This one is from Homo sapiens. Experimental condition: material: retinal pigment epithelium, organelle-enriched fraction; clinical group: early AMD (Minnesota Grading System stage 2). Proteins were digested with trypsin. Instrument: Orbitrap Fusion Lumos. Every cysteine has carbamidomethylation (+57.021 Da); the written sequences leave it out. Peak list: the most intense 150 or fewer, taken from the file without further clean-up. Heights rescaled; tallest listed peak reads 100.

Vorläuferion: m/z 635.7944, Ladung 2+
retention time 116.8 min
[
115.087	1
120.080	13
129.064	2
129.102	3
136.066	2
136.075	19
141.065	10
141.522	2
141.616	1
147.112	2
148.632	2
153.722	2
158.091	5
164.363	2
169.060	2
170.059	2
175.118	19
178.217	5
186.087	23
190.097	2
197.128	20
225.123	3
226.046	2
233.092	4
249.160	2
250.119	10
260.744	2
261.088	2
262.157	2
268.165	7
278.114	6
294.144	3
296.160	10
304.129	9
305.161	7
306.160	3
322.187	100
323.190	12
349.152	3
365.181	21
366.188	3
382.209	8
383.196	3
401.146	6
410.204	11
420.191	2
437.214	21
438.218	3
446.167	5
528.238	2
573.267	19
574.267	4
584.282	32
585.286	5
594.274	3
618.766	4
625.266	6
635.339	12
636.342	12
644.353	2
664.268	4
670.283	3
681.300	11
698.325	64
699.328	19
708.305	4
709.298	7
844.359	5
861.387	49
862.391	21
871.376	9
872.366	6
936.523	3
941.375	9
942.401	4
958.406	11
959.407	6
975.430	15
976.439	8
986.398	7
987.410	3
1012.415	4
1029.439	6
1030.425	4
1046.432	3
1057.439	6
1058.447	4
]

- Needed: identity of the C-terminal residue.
  Arginine, i.e. R.

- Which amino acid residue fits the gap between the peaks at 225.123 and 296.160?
  Delta = 71.037; match: alanine (A) (residue mass 71.037).

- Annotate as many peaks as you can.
  y2: 322.187
y5: 698.325
y6: 861.387
y4: 584.282
AN internal: 186.087
y6 13C: 862.391
y3: 437.214
a2: 197.128
y1: 175.118
Imm-Y: 136.075
b5: 573.267
y5 13C: 699.328
y7: 975.430
Imm-F: 120.080
y2 13C: 323.190
y7-17: 958.406
y5-17: 681.300
b4: 410.204
b3: 296.160
NY-28 internal: 250.119
y7 13C: 976.439
a4: 382.209
a3: 268.165
y2-17: 305.161
NY internal: 278.114
y8-17: 1029.439
y7-17 13C: 959.407
y6-17: 844.359
y4 13C: 585.286
y1-17: 158.091
b5 13C: 574.267
b6-17: 670.283
y3 13C: 438.218
b2: 225.123
ANY internal: 349.152
y3-17: 420.191

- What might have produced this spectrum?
  [Gln->pyro-Glu]-QLANYNFDFR
Estimated confidence: 99%